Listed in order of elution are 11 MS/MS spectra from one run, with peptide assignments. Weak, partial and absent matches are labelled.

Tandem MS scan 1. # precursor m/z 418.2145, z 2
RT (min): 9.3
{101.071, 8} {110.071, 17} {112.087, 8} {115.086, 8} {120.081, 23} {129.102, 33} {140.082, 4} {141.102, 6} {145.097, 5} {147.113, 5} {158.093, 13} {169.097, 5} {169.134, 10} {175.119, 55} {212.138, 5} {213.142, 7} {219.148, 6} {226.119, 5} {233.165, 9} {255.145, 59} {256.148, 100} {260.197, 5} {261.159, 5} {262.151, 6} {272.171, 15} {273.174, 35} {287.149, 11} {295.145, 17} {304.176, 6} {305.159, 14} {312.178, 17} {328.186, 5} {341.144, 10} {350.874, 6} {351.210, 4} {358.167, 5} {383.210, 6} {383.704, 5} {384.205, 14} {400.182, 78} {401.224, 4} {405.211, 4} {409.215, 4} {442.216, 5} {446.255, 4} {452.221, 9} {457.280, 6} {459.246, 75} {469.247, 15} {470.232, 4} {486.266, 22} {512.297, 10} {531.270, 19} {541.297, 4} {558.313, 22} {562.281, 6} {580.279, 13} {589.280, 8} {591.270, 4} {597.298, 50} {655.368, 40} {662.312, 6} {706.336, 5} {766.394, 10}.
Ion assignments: none made
Suggested sequence: no reliable match

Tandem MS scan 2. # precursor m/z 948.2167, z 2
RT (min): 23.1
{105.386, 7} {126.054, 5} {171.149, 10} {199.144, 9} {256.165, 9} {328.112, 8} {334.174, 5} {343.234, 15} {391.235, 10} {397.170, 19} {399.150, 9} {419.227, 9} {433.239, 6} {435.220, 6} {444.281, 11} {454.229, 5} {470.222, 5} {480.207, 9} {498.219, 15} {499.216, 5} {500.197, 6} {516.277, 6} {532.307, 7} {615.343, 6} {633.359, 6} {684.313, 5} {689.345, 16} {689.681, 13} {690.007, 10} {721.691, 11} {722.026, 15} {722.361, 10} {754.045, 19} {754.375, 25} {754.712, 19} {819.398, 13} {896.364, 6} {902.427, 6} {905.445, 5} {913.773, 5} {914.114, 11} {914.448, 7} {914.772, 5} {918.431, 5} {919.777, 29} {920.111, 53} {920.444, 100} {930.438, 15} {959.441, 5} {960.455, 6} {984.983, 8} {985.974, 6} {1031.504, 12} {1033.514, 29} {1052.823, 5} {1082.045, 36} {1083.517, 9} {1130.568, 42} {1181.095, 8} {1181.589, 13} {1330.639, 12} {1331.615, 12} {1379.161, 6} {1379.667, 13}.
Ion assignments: none made
Suggested sequence: no peptide assigned

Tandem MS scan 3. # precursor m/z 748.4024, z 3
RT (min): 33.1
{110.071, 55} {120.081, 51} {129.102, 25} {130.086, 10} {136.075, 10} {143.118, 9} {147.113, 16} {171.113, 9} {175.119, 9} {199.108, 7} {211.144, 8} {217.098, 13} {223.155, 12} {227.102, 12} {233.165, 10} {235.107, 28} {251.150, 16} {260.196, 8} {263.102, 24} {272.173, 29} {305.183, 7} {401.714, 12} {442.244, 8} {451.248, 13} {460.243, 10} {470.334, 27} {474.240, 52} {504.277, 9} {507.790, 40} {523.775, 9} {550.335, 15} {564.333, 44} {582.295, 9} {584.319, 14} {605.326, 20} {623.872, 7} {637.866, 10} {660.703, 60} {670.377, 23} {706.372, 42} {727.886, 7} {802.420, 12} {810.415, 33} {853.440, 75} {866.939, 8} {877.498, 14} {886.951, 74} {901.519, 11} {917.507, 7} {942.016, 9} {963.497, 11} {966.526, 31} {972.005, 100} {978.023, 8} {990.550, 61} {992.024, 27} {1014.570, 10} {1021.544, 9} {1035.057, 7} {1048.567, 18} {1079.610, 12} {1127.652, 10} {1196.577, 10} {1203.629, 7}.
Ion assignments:
- y1 +K, 147.113
- y3 +SA, 305.183
- y5 +AQ, 504.277
- y6 +T, 605.326
- y7 +T, 706.372
- y8 +F, 853.440
- y9 +I, 966.526
- y10 +L, 1079.610
- y16^2, 877.498
- y17^2 +E, 942.016
- y18^2 +P, 990.550
- y18^3, 660.703
- b2 +FD, 263.102
- b10^2, 582.295
- y1-H2O, 129.102
- y1-NH3, 130.086
- a2, 235.107
- immonium F, 120.081
Suggested sequence: FDPESFRGKVLIFTTAQSAK isolated at M+1 (prob. 90%)
PTMs: none
Chemical formula: C103H160N26O30
Cleavages seen: 11 of 19
Order not shown by the fragments: F1-D2, S5-V10, A16-Q17, S18-A19

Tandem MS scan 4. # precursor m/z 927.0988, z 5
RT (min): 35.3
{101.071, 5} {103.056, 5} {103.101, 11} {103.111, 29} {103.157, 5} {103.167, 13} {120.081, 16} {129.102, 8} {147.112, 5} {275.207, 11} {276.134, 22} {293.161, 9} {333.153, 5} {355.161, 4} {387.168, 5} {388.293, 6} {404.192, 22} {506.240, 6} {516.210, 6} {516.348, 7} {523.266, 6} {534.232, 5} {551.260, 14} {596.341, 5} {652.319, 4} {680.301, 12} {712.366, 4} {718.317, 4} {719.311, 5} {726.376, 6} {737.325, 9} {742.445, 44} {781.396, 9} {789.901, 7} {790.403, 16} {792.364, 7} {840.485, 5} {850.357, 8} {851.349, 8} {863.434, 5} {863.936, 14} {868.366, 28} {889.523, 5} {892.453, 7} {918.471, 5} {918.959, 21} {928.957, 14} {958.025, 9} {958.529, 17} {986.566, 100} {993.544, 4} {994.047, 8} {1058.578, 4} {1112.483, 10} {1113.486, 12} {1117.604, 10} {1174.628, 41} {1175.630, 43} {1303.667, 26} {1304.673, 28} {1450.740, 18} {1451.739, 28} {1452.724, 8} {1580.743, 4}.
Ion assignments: none made
Suggested sequence: unknown
Several fragments fit a peptide of similar m/z: AGFQFEGMPFPEQLKK, 2+, precursor 927.46. Ions: y1 147.112, y2 275.207, b3 276.134, y3 388.293, b4 404.192, y4 516.348, b5 551.260, b6 680.301, b7 737.325, y6 742.445, b8 868.366, y8 986.566, b10 1112.483, y9 1117.604, y10 1174.628, y11 1303.667, y12 1450.740

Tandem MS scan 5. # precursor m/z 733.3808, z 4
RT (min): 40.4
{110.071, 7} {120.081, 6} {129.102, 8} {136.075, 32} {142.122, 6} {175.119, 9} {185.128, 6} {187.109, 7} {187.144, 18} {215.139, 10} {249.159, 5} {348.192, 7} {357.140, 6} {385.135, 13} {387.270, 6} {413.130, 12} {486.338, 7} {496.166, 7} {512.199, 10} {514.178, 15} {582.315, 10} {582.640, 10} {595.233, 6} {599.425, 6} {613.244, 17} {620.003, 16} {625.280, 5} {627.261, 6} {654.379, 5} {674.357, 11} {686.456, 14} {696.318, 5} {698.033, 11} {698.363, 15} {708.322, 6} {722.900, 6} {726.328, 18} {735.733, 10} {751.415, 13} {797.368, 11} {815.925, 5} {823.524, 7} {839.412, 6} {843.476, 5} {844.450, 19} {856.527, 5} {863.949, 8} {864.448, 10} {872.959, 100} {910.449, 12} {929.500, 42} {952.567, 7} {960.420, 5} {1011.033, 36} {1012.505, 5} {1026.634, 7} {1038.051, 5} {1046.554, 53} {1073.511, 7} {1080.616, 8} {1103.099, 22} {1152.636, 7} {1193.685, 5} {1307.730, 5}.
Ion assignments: none made
Suggested sequence: no peptide assigned

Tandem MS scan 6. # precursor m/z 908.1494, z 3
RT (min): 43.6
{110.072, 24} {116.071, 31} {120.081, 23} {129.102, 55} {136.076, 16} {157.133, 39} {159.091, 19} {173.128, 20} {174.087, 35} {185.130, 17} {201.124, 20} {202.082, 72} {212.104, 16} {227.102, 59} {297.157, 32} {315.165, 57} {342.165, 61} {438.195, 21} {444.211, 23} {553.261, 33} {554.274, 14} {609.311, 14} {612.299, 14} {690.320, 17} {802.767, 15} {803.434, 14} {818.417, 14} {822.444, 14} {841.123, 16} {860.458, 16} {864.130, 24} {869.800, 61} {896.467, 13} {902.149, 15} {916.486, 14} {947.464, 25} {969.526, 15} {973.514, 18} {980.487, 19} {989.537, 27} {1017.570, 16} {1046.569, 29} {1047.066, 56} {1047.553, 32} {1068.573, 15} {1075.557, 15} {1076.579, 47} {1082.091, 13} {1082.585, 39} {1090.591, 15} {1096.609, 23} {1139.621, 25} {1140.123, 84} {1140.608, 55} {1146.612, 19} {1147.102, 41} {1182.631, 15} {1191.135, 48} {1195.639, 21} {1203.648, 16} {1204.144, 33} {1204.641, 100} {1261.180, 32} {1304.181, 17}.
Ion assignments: none made
Suggested sequence: no confident match

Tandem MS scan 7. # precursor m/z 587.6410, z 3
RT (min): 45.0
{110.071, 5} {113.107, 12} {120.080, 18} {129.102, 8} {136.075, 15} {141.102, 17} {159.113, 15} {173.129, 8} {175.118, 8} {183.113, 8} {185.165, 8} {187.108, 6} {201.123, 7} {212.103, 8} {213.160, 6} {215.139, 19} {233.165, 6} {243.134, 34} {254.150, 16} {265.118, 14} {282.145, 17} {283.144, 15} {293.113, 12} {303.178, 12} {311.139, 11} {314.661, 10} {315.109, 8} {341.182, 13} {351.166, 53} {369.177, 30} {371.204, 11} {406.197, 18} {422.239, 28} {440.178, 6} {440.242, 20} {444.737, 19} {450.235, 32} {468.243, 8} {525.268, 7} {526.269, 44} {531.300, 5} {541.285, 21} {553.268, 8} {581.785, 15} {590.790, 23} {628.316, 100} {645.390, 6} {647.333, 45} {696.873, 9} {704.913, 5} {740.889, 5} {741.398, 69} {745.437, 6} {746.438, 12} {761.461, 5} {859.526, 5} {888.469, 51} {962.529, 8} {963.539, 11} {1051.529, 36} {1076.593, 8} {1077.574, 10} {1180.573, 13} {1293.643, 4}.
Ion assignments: none made
Suggested sequence: unidentified

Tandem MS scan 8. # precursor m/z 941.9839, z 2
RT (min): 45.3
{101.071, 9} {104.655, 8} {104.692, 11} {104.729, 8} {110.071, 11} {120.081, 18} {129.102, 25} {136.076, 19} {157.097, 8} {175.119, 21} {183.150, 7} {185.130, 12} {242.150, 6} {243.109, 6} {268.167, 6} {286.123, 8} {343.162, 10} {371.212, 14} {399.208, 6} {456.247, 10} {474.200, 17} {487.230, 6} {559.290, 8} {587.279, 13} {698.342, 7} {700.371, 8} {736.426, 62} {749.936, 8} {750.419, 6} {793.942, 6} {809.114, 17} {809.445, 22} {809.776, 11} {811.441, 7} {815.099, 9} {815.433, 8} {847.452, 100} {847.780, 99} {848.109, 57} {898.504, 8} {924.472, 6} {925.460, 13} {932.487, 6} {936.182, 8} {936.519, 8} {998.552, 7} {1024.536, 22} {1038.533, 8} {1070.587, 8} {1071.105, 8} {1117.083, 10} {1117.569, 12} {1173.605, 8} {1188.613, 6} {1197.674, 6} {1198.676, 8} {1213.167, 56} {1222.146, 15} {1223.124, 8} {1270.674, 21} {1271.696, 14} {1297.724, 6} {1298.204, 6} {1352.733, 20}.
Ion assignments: none made
Suggested sequence: none found

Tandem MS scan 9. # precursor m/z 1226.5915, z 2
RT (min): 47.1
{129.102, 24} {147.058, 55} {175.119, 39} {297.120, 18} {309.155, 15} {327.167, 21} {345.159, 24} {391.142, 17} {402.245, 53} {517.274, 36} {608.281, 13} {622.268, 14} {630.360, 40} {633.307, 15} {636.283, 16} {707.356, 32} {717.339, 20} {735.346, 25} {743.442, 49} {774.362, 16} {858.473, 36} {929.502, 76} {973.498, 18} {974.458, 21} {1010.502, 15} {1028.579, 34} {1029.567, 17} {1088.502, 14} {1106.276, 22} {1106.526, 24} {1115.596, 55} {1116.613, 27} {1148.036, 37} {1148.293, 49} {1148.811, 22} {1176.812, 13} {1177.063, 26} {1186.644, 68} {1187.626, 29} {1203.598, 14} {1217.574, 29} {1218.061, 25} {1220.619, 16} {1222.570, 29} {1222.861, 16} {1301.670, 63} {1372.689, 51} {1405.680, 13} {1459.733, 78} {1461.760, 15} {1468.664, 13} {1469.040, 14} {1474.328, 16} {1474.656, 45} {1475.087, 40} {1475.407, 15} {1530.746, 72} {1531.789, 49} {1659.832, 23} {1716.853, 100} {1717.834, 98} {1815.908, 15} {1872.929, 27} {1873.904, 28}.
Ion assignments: none made
Suggested sequence: unassigned

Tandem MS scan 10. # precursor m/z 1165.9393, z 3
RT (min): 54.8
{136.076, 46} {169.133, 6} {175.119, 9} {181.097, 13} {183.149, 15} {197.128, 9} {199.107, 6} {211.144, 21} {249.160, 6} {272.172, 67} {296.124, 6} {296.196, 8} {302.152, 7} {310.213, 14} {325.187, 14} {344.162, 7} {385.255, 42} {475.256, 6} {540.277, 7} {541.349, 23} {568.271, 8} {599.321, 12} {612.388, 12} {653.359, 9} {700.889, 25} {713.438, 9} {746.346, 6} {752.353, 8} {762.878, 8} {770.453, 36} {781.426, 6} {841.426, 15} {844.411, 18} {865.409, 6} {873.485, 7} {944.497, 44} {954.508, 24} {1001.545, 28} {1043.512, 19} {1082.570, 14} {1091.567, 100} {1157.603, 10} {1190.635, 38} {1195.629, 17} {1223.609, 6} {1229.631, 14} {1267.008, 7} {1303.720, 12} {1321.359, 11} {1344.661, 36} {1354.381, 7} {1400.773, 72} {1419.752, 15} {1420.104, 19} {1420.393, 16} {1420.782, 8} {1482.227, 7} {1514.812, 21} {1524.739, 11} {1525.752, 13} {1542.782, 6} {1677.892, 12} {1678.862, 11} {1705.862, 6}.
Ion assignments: none made
Suggested sequence: unassigned

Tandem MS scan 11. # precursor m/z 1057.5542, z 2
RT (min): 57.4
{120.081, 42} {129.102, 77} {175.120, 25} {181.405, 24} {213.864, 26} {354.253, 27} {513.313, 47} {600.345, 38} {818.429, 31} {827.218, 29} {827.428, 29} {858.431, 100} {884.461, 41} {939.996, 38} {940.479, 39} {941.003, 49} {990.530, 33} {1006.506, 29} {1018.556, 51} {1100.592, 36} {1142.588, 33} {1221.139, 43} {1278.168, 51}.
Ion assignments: none made
Suggested sequence: none found

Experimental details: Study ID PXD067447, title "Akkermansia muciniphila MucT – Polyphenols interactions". Sample source (organism): Akkermansia muciniphila ATCC BAA-835. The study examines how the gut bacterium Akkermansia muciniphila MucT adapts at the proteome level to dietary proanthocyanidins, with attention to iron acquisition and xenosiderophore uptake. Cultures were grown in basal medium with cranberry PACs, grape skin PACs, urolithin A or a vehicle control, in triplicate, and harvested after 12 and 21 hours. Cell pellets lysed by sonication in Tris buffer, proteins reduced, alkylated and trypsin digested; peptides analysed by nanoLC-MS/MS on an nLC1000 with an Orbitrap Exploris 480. Conditions of this sample: strain: MucT (ATCC BAA-835); material: cells; medium: basal medium; treatment: vehicle control; time: 12 h. Digestion enzyme: trypsin. Instrument: Orbitrap Exploris 480 (fragmentation by HCD).